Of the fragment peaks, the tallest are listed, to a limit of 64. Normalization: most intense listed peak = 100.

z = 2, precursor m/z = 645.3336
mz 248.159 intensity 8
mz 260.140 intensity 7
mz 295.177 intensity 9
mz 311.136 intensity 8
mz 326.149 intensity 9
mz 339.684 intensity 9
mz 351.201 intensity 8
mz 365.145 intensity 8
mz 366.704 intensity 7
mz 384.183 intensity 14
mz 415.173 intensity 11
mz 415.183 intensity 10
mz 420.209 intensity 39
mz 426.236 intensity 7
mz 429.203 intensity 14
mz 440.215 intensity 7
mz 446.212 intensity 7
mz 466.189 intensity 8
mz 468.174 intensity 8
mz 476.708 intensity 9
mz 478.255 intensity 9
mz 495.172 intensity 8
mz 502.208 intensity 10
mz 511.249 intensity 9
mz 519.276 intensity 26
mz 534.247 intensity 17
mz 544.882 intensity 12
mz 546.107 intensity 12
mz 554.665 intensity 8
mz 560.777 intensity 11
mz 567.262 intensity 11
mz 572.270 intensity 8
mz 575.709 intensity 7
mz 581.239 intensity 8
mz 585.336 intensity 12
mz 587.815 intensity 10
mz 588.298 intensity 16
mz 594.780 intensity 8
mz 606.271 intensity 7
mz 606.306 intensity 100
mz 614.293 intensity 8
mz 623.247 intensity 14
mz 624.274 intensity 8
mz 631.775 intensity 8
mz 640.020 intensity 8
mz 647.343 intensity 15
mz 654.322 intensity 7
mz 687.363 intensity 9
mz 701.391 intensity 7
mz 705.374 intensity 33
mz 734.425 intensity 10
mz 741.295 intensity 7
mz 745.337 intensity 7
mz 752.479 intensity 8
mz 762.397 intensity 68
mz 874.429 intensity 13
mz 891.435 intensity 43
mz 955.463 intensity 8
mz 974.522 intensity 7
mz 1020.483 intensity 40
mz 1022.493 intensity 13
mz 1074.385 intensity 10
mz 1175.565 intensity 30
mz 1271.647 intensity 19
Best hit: IGVEEGVSVGDTK
ID confidence: 0.99
PTMs: none; Monoisotopic mass: 1288.6511 Da; Error: +1.2 ppm; Share of listed intensity explained: 43%; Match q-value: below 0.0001; Precursor neutral mass: 1288.653 Da
Peak annotations: 248.159 [y2]; 415.183 [int GVEE]; 420.209 [y4]; 519.276 [y5]; 588.298 [y6-H2O]; 606.306 [y6]; 687.363 [y7-H2O]; 705.374 [y7]; 762.397 [y8]; 891.435 [y9]; 1020.483 [y10]

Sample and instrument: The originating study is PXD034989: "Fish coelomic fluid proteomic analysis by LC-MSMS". Protein digestion was performed with trypsin. Acquisition instrument: timsTOF Pro.